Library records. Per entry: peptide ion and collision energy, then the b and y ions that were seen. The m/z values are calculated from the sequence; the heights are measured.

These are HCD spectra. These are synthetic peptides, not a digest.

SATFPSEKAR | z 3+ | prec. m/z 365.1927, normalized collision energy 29
```
(159.076, 19) = b2
(175.119, 11) = y1
(246.156, 5) = y2
(260.124, 1) = b3
(295.666, 6) = y5^2+
(344.193, 98) = y6^2+
(374.251, 11) = y3
(417.727, 13) = y7^2+
(503.294, 13) = y4
(590.326, 42) = y5
(687.378, 100) = y6
(834.447, 2) = y7
```

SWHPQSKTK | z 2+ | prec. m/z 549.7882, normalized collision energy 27
```
(147.113, 21) = y1
(248.160, 8) = y2
(274.119, 9) = b2
(344.703, 2) = y6^2+
(411.178, 61) = b3
(413.233, 68) = y7^2+
(463.287, 2) = y4
(476.735, 4) = b8^2+
(506.272, 6) = y8^2+
(591.346, 3) = y5
(636.289, 3) = b5
(688.399, 100) = y6
(825.458, 16) = y7
(851.416, 7) = b7
(952.464, 5) = b8
```

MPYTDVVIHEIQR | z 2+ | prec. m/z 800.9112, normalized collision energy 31
```
(175.119, 27) = y1
(229.101, 16) = b2
(303.178, 4) = y2
(392.164, 39) = b3
(416.262, 22) = y3
(493.212, 8) = b4
(545.304, 27) = y4
(605.333, 25) = y10^2+
(608.238, 33) = b5
(682.363, 98) = y5
(686.865, 18) = y11^2+
(707.307, 20) = b6
(735.391, 88) = y12^2+
(795.447, 96) = y6
(806.375, 6) = b7
(894.516, 100) = y7
(993.584, 47) = y8
(1108.611, 69) = y9
(1209.659, 86) = y10
(1372.722, 43) = y11
(1469.775, 6) = y12
```

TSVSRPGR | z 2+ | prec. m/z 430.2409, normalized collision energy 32
```
(175.119, 100) = y1
(189.087, 57) = b2
(232.140, 8) = y2
(329.193, 84) = y3
(336.201, 12) = y6^2+
(379.717, 32) = y7^2+
(531.289, 25) = b5
(572.326, 19) = y5
(671.395, 10) = y6
(685.363, 21) = b7
```

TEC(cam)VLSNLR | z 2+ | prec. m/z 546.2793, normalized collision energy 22
```
(175.119, 5) = y1
(231.098, 53) = b2
(288.203, 4) = y2
(391.128, 29) = b3
(402.246, 9) = y3
(431.234, 66) = y7^2+
(489.278, 50) = y4
(490.197, 20) = b4
(495.755, 5) = y8^2+
(602.362, 73) = y5
(603.281, 8) = b5
(690.313, 1) = b6
(701.430, 41) = y6
(861.461, 100) = y7
(917.440, 2) = b8
(990.504, 1) = y8
```

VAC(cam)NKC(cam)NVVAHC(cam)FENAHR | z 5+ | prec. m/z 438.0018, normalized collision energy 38
```
(156.593, 8) = y2^2+
(171.113, 17) = b2
(175.119, 82) = y1
(192.111, 3) = y3^2+
(312.178, 29) = y2
(383.215, 23) = y3
(467.203, 3) = y7^2+
(497.258, 43) = y4
(535.733, 26) = y8^2+
(571.251, 12) = y9^2+
(626.300, 29) = y5
(627.298, 10) = b11^2+
(773.369, 47) = y6
(933.400, 100) = y7
(946.423, 2) = b8
(1070.458, 17) = y8
(1141.496, 15) = y9
(1240.564, 3) = y10
```

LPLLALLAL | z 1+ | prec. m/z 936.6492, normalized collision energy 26
```
(211.144, 5) = b2
(324.228, 19) = b3
(437.312, 12) = b4
(500.344, 1) = y5
(508.349, 58) = b5
(613.428, 2) = y6
(621.433, 100) = b6
(734.517, 49) = b7
(805.555, 37) = b8
(823.565, 2) = y8
```

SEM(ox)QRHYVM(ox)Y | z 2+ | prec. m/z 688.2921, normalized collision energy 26
```
(217.082, 3) = b2
(329.117, 39) = y2
(364.117, 1) = b3
(393.172, 4) = b6^2+
(428.185, 13) = y3
(442.708, 2) = y6^2+
(474.703, 20) = b7^2+
(524.237, 43) = b8^2+
(580.255, 15) = y8^2+
(591.248, 5) = y4
(597.755, 100) = b9^2+
(644.776, 2) = y9^2+
(648.277, 8) = b5
(728.307, 6) = y5
(785.336, 18) = b6
(884.408, 6) = y6
(948.399, 18) = b7
(1012.467, 3) = y7
(1047.468, 34) = b8
(1159.502, 2) = y8
```